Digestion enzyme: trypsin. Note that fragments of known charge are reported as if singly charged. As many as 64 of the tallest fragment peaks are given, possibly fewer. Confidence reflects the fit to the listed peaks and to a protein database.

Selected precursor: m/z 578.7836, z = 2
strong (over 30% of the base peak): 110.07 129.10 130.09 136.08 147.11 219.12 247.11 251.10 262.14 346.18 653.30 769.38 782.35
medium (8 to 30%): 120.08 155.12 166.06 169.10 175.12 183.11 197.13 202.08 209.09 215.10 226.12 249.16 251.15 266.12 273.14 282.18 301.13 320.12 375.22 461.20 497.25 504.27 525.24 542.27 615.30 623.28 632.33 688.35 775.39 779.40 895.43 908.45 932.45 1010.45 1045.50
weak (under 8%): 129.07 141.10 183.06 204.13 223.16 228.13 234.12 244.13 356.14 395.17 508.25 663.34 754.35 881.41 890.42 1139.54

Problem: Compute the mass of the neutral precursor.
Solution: It is 1155.553 Da, since (m/z − 1.00728) × 2 gives that value.

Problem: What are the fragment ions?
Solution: 147.11 = y1; 262.14 = y2; 375.22 = y3; 504.27 = y4; 632.33 = y5; 769.38 = y6; 932.45 = y7; 525.24 = b4; 653.30 = b5; 782.35 = b6; 895.43 = b7; 1010.45 = b8; 129.10 = y1-H2O; 130.09 = y1-NH3; 244.13 = y2-H2O; 615.30 = y5-NH3; 197.13 = a2; 497.25 = a4; 754.35 = a6; 266.12 = int(HQ); 273.14 = int(YH-CO); 301.13 = int(YH); 395.17 = int(HQE); 508.25 = int(HQEL); 542.27 = int(IYHQ); 110.07 = Imm-H; 136.08 = Imm-Y

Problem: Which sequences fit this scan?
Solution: [-17.0265]-QIYHQELDK
Chance of being right: 99%
Next best: -

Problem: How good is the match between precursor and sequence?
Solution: Error in ppm: -2.9 (calculated m/z 578.7853).

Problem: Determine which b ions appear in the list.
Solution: b4, b5, b6, b7 and b8.

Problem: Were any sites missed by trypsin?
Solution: None were missed.

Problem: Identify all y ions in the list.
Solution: y1, y2, y3, y4, y5, y6 and y7.